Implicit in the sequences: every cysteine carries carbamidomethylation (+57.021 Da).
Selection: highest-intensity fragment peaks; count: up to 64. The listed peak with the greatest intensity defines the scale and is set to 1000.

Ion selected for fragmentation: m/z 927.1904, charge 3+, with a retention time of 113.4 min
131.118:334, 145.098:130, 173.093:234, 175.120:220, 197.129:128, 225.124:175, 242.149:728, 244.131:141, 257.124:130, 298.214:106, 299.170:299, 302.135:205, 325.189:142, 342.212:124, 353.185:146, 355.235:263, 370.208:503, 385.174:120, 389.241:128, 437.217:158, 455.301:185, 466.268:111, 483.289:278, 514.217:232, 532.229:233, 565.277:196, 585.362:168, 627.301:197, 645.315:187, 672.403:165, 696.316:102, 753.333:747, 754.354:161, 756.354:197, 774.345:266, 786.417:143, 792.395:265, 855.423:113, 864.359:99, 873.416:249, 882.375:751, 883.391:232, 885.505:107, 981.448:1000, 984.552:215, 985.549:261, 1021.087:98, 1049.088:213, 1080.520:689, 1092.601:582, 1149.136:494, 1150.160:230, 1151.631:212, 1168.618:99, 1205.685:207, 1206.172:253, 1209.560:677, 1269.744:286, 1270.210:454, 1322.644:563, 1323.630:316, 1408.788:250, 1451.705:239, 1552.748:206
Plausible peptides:
* LQGAIISGGGQFRPTLNLANVSPVLEK [probable, 90%]
Mods: none
Intensity explained: 29%
Bonds covered: 10 of 26
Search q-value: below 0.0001
Precursor neutral mass: 2778.549 Da
Peaks accounted for: 225.124 -> b2-NH3; 242.149 -> b2; 257.124 -> int. QGA; 298.214 -> int. AII; 299.170 -> b3; 342.212 -> a4; 353.185 -> b4-NH3; 355.235 -> int. GAII; 370.208 -> b4; 389.241 -> y3; 455.301 -> a5; 466.268 -> b5-NH3; 483.289 -> b5; 585.362 -> y5; 672.403 -> y6; 885.505 -> y8; 1049.088 -> y20 2+; 1092.601 -> y21 2+; 1149.136 -> y22 2+; 1205.685 -> y23 2+
Probably mixed in: TAETELEVVEGMQFDR/2 at m/z 927.43, with 173.093 -> b2; 175.120 -> y1; 302.135 -> b3; 437.217 -> y3; 532.229 -> b5; 565.277 -> y4; 645.315 -> b6; 696.316 -> y5; 753.333 -> y6; 873.416 -> b8; 882.375 -> y7; 981.448 -> y8; 1080.520 -> y9; 1209.560 -> y10; 1322.644 -> y11

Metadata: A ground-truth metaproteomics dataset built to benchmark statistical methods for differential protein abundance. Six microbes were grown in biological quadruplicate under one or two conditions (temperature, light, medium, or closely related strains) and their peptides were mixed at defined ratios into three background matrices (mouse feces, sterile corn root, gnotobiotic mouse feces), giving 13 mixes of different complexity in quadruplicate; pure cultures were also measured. Proteolysis: trypsin. MS instrument: Orbitrap Exploris 480 | fragmentation: HCD.